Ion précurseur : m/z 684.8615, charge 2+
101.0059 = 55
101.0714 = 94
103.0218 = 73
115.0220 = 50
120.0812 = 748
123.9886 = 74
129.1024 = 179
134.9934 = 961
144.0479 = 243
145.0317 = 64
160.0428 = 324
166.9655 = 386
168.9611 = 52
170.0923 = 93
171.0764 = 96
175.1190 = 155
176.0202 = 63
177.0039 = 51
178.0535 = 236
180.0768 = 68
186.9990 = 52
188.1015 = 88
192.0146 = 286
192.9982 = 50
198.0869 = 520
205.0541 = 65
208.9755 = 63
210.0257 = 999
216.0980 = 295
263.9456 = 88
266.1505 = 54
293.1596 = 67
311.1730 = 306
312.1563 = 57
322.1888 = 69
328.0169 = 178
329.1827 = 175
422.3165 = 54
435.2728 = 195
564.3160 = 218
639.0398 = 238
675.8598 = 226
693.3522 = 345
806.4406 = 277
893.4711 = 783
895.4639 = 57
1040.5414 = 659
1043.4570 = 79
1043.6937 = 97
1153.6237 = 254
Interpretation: QSIFSLEELFR
Certainty: 99%
Mods: none
Elemental formula: C63H97N15O19
Theoretical neutral mass: 1367.7085 Da
Precursor mass error: -0.1 ppm
Cleavages seen: 9 of 10
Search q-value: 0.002
Observed mass: 1367.708 Da
Order not fixed by the main ion series: Q1-S2
Assignments: 101.07 -> a1, 120.08 -> imm(F), 175.12 -> y1, 188.10 -> a2, 198.09 -> b2-H2O, 216.10 -> b2, 311.17 -> b3-H2O, 312.16 -> b3-NH3, 322.19 -> y2, 329.18 -> b3, 435.27 -> y3, 564.32 -> y4, 675.86 -> parent-H2O^2+, 693.35 -> y5, 806.44 -> y6, 893.47 -> y7, 1040.54 -> y8, 1153.62 -> y9

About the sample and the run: Proteolysis was carried out with trypsin. For these measurements the instrument was Q Exactive HF and fragmentation was done by HCD.